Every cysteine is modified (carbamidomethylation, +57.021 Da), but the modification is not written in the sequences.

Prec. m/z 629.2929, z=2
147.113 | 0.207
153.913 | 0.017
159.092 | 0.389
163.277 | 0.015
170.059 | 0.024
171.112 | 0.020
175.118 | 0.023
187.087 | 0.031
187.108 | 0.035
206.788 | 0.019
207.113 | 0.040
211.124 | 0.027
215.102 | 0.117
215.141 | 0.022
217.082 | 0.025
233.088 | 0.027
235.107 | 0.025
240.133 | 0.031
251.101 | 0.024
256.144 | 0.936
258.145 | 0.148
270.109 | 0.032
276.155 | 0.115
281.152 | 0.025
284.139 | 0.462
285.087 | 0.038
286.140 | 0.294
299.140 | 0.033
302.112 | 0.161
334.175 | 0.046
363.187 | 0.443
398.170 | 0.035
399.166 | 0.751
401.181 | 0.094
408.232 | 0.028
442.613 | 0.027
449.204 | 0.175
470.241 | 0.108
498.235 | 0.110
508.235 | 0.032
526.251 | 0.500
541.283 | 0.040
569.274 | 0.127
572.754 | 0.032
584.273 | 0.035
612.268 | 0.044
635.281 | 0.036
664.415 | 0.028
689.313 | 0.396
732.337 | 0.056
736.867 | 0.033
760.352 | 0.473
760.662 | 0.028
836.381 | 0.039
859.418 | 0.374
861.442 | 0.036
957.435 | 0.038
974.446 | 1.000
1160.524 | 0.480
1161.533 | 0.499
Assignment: PWDVAYYSEK, confident
PTMs: none | Precursor error: -0.1 ppm | Matched intensity: 91% | Backbone bonds with an ion: 9 of 9 | Protein match: Peptidase M3 (B9G79_03510, A0A1Z3ND55) | Organism: Bdellovibrio bacteriovorus | Neutral mass: 1256.571 Da
Interpreted peaks: {"147.113": "y1", "159.092": "imm(W)", "171.112": "int(VA)", "187.108": "int(DV-CO)", "207.113": "int(AY-CO)", "215.102": "int(DV)", "217.082": "int(SE)", "235.107": "int(AY)", "251.101": "int(YS)", "256.144": "a2", "258.145": "y2-H2O", "276.155": "y2", "284.139": "b2", "286.140": "int(DVA)", "302.112": "int(WD)", "334.175": "int(VAY)", "363.187": "y3", "398.170": "int(AYY)", "399.166": "b3", "401.181": "int(WDV)", "449.204": "int(DVAY)", "470.241": "a4", "498.235": "b4", "508.235": "y4-H2O", "526.251": "y4", "569.274": "b5", "689.313": "y5", "732.337": "b6", "760.352": "y6", "859.418": "y7", "974.446": "y8", "1160.524": "y9", "1161.533": "y9 13C"}

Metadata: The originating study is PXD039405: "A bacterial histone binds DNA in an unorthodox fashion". Whole cell extracts or sucrose-gradient fractions digested with LysC/trypsin (iST PreOmics kit); nano-LC C18 with DMSO/formic acid gradients; data-dependent positive mode on Q Exactive (HCD) or LTQ Orbitrap Velos (CID); MaxQuant label-free quantification. The sample: organism: Bdellovibrio bacteriovorus; material: cells; extract: whole cell extract; method: Q Exactive, HCD, 120 min gradient. For digestion, trypsin was used. Precursors were fragmented using HCD.